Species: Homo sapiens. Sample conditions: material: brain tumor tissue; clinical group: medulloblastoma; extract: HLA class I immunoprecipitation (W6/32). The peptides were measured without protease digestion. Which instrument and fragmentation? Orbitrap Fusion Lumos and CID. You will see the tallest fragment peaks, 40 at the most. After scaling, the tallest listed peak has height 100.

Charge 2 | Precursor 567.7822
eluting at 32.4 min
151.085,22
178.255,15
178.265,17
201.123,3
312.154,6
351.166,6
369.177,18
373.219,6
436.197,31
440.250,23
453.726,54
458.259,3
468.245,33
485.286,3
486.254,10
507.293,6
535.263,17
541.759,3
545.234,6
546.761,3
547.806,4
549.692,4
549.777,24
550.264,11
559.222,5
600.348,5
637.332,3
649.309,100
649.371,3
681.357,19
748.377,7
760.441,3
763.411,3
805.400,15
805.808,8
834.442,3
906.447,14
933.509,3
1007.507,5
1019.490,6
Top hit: EVTGVNVNM[+15.9949]R, probability 99%
Modified residues: oxidation on M9
Monoisotopic mass: 1133.5499 Da
Precursor mass error: -0.1 ppm
Share of listed intensity explained: 62%
Bonds covered: 6 of 9
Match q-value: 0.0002
Matched peaks:
y3	436.197
y4	535.263
y5	649.309
y6	748.377
y7	805.400
y8	906.447
y8++	453.726
b5	486.254
b3-H2O	312.154
b4-H2O	369.177
b5-H2O	468.245
b7-H2O	681.357
a2	201.123
a5	458.259